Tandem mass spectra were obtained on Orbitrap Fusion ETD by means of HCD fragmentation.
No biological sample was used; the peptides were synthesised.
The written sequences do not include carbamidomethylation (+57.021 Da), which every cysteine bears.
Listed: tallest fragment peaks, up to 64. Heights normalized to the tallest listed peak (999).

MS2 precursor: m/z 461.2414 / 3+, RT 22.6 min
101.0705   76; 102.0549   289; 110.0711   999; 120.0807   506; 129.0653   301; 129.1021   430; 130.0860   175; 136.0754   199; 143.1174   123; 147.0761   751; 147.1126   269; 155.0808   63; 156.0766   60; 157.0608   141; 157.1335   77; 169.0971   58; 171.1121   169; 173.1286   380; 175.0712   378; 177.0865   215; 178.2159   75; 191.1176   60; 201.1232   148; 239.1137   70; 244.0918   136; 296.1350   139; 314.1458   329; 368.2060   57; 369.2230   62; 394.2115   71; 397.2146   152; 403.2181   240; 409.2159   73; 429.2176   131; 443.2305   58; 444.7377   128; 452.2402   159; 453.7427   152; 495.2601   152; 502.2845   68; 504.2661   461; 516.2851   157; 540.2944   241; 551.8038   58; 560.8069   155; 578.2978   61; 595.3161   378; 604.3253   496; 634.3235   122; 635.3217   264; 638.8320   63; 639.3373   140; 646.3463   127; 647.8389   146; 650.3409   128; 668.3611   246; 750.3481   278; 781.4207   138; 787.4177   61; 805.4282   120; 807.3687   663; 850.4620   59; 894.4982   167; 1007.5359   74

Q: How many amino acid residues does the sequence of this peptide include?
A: The peptide has 13 residues.

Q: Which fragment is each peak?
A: 101.0705 is Q immonium | 110.0711 is H immonium | 147.0761 is a2+ | 157.0608 is b2-H2O+ | 173.1286 is internal-SL-CO | 175.0712 is b2+ | 177.0865 is y2+ | 201.1232 is internal-SL | 239.1137 is internal-TH | 244.0918 is b3-H2O+ | 296.1350 is y3-H2O+ | 314.1458 is y3+ | 394.2115 is y7-H2O++ | 403.2181 is y7++ | 409.2159 is y4-H2O+ | 444.7377 is y8-H2O++ | 453.7427 is y8++ | 495.2601 is y9-H2O++ | 504.2661 is y9++ | 551.8038 is y10-H2O++ | 560.8069 is y10++ | 595.3161 is y11-H2O++ | 604.3253 is y11++ | 638.8320 is y12-H2O++ | 647.8389 is y12++ | 787.4177 is y7-H2O+ | 805.4282 is y7+

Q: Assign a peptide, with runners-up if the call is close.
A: SSSLTTHQIIHTG
Conf.: very strong
Other candidates: none close

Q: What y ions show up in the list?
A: y2, y3, y7, y8, y9, y10, y11 and y12.

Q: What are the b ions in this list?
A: b2.

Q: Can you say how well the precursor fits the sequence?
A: The error is +1.9 ppm relative to the theoretical m/z of 461.2405.

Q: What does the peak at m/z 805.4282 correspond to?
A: m/z 805.4282 is labelled y7+, which refers to the last 7 residues (HQIIHTG), charge 1+.